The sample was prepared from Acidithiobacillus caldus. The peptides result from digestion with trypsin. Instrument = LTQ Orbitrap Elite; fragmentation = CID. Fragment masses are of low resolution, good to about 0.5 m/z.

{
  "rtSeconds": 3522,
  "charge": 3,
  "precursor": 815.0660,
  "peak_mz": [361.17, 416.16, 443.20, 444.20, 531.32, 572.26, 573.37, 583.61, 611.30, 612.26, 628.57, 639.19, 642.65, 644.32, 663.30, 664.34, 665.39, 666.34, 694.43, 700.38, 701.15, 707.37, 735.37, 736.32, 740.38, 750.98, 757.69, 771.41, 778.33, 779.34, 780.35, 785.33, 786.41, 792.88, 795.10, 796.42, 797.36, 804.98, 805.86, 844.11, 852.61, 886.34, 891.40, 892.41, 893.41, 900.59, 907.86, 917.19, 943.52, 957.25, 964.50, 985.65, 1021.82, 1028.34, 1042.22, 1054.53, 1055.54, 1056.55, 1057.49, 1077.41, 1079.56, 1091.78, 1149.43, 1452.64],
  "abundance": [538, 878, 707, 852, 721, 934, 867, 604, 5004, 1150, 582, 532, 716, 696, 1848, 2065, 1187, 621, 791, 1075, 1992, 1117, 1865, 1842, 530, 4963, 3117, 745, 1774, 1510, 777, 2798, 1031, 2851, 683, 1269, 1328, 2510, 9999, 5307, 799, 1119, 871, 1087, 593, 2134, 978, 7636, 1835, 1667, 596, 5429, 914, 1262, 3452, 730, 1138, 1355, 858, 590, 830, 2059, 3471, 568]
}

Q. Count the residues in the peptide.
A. Number of residues: 21.

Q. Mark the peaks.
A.
m/z 361.17: y3
m/z 531.32: y5
m/z 644.32: y6
m/z 757.69: y7
m/z 943.52: y9
m/z 852.61: y15++
m/z 917.19: y16++
m/z 611.30: b5
m/z 740.38: b6
m/z 750.98: b12++
m/z 844.11: b14++
m/z 900.59: b15++
m/z 957.25: b16++
m/z 985.65: b17++
m/z 1042.22: b18++
m/z 1091.78: b19++
m/z 1149.43: b20++
m/z 1079.56: y19-H2O++
m/z 891.40: b15-H2O++
m/z 612.26: b5 M+1

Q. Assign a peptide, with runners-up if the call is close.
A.
1. [-17.0265]-QREVDERQEMTDADILGIVDK (prob. 99%)